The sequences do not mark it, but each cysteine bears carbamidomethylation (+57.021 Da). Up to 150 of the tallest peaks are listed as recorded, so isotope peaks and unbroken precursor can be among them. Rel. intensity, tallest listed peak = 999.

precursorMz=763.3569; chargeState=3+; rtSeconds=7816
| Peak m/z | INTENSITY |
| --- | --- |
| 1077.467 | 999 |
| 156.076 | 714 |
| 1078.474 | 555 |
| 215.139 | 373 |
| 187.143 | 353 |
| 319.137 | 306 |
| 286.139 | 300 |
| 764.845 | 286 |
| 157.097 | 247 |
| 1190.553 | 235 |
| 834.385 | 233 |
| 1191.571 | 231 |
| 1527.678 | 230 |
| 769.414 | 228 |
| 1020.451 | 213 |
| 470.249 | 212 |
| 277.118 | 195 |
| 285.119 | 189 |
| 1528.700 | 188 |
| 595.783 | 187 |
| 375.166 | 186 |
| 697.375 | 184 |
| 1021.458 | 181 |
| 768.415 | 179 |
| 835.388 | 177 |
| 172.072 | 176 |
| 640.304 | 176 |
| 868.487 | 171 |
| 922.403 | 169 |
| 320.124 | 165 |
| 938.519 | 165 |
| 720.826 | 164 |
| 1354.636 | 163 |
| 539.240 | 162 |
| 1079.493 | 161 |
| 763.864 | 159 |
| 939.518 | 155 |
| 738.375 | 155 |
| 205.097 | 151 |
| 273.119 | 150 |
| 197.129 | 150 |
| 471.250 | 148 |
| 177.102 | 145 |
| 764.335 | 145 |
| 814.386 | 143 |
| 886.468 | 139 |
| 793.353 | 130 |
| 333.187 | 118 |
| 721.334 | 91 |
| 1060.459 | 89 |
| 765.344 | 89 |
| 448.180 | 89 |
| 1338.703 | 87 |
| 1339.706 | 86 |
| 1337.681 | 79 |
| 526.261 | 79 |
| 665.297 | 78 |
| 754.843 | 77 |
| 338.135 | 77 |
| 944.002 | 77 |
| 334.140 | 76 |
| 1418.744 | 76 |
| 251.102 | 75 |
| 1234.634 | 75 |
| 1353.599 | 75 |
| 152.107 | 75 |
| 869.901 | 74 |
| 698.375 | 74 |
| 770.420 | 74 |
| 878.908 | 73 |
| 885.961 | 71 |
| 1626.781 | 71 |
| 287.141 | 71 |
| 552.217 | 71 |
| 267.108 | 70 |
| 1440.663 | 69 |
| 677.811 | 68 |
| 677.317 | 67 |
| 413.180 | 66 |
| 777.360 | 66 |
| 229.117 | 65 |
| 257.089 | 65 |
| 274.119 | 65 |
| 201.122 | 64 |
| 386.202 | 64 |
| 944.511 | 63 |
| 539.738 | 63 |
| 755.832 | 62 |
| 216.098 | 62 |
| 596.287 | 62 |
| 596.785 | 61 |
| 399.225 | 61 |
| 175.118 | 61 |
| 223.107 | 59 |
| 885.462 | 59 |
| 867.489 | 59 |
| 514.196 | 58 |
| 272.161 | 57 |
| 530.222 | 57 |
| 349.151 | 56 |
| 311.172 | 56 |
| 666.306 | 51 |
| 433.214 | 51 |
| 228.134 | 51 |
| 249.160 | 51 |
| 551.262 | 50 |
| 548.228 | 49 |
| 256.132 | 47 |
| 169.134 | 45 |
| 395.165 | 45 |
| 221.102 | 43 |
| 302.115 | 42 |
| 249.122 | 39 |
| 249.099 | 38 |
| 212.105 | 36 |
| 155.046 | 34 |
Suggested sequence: LTNGFEVSSYIGGEGHNLQEH
Conf.: 99%
Mods: none
Formula: C99H146N28O35
Calculated mass: 2287.0505 Da
Explained intensity: 56%
Bonds covered: 15 of 20
Species: Pseudomonas aeruginosa
Precursor neutral mass: 2287.049 Da
Cleavage: one end was not made by the enzyme
Peaks accounted for: 156.076 -> y1, 285.119 -> y2, 413.180 -> y3, 526.261 -> y4, 640.304 -> y5, 777.360 -> y6, 834.385 -> y7, 1020.451 -> y9, 1077.467 -> y10, 539.240 -> y10^2+, 1190.553 -> y11, 595.783 -> y11^2+, 1353.599 -> y12, 677.317 -> y12^2+, 1440.663 -> y13, 720.826 -> y13^2+, 1527.678 -> y14, 215.139 -> b2, 386.202 -> b4, 267.108 -> y2-18, 395.165 -> y3-18, 1060.459 -> y10-17, 755.832 -> y14-17^2+, 1079.493 -> y20-17^2+, 197.129 -> b2-18, 311.172 -> b3-18, 187.143 -> a2, 172.072 -> int. NG, 177.102 -> int. GF-28, 201.122 -> int. EV-28, 205.097 -> int. GF, 216.098 -> int. TN, 223.107 -> int. SY-28, 228.134 -> int. NL, 229.117 -> int. EV, 249.122 -> int. FE-28, 251.102 -> int. SY, 273.119 -> int. TNG, 277.118 -> int. FE, 319.137 -> int. NGF, 320.124 -> int. SSY-18, 334.140 -> int. GFE, 338.135 -> int. SSY, 448.180 -> int. NGFE, 274.119 -> int. TNG isotope, 539.738 -> y10^2+ isotope, 596.287 -> y11^2+ isotope, 596.785 -> y11^2+ 2nd isotope, 721.334 -> y13^2+ isotope, 835.388 -> y7 isotope, 1021.458 -> y9 isotope, 1078.474 -> y10 isotope

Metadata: The sample derives from Pseudomonas aeruginosa PAO1. The sample: material: cells; medium: M9 minimal medium; time: 16 h (mid-log phase). Digestion of the proteins employed trypsin. These spectra were measured on Q Exactive.